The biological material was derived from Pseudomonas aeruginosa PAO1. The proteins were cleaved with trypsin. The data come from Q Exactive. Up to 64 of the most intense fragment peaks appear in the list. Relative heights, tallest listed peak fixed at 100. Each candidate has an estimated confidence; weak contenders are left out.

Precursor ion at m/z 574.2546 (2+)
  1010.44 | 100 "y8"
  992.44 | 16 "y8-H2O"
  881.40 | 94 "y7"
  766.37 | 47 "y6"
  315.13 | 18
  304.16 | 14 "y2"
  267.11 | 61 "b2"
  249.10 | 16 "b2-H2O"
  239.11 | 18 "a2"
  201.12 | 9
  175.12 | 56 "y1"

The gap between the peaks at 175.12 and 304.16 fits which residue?
Here the gap is 129.04, a match for glutamate (E) with its residue mass of 129.04.

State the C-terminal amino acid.
That is arginine (R).

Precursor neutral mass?
(m/z − 1.00728) × 2 = 1146.495 Da.

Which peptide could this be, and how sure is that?
HEDEGIYER (99%)

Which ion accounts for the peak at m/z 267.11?
The ion b2 accounts for m/z 267.11: the first 2 residues (HE), charge 1+.

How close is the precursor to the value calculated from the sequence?
m/z calculated: 574.2544. Resulting error: +0.4 ppm.

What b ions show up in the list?
b2.

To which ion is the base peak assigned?
m/z 1010.44 is identified as y8, representing the last 8 residues (EDEGIYER), charge 1+.